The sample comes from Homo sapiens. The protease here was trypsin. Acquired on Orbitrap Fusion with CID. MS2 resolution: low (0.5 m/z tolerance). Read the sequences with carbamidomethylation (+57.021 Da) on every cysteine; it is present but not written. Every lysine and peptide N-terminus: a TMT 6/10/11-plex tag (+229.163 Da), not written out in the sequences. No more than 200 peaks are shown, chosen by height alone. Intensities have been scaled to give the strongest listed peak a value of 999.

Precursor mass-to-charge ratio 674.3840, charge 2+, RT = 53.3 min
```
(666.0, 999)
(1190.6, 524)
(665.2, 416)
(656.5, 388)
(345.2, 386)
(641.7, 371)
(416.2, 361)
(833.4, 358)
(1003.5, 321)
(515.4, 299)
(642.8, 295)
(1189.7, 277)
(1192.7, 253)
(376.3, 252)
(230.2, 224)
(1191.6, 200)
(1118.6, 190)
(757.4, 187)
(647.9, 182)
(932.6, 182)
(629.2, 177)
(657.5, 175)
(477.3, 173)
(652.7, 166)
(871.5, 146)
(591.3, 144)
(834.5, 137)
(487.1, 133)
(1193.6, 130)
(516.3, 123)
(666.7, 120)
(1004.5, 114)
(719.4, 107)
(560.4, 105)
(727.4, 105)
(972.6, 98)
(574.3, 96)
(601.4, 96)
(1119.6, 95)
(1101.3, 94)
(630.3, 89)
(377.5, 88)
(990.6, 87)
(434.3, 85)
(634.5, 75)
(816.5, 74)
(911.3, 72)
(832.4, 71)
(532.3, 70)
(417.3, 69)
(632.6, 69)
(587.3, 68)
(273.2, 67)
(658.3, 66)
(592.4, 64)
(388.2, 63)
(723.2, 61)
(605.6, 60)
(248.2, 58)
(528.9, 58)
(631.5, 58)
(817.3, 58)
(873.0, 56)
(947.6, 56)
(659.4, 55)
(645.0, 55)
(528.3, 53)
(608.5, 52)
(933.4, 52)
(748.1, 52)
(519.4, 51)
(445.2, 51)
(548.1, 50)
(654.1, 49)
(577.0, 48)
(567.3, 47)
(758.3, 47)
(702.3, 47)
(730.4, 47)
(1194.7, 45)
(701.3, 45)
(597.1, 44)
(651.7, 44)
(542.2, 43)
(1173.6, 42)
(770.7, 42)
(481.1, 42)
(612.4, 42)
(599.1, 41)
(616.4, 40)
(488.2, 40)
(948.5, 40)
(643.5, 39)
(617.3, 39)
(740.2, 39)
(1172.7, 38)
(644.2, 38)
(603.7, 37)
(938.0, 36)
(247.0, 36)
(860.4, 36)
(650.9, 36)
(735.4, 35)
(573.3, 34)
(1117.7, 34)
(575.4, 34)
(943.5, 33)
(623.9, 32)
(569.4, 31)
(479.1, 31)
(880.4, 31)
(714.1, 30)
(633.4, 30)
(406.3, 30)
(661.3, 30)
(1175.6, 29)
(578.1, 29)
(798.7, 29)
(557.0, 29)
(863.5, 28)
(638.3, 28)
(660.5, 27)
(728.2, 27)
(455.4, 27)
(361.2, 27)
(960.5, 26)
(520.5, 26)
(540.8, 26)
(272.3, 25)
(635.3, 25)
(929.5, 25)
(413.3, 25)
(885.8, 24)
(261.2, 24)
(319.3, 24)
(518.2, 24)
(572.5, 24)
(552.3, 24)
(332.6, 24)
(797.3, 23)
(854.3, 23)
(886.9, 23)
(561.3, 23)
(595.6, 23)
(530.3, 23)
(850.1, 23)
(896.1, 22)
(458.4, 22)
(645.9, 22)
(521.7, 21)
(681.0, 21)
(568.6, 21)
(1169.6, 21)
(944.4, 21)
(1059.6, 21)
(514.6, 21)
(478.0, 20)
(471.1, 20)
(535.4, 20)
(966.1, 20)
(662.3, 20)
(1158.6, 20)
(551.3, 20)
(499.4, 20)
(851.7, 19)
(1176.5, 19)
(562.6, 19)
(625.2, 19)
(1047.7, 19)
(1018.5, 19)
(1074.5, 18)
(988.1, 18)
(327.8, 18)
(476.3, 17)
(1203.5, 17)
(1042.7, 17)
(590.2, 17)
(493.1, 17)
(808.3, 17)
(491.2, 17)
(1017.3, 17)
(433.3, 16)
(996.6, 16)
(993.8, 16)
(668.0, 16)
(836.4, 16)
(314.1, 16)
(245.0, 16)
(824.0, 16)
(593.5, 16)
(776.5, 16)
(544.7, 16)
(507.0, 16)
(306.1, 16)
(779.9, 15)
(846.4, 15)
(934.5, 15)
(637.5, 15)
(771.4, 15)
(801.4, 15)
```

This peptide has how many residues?
The peptide has 8 residues.

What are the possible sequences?
DAVNQNTK
Estimated probability: 99%

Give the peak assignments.
b1 345.2; y1 376.3; y1 M+1 377.5; a2 388.2; b2 416.2; y2 477.3; b3 515.4; b3 M+1 516.3; y3-H2O 573.3; y3-NH3 574.3; y3-NH3 M+1 575.4; y3 591.3; y3 M+1 592.4; b4 629.2; b4 M+1 630.3; precursor-H2O²⁺ 665.2; y4-NH3 702.3; y4 719.4; b5 757.4; b5 M+1 758.3; y5 833.4; y5 M+1 834.5; b6 871.5; y6 932.6; y6 M+1 933.4; b7 972.6; y7 1003.5; y7 M+1 1004.5

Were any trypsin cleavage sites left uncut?
Zero missed sites.

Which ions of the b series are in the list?
b1, b2, b3, b4, b5, b6 and b7.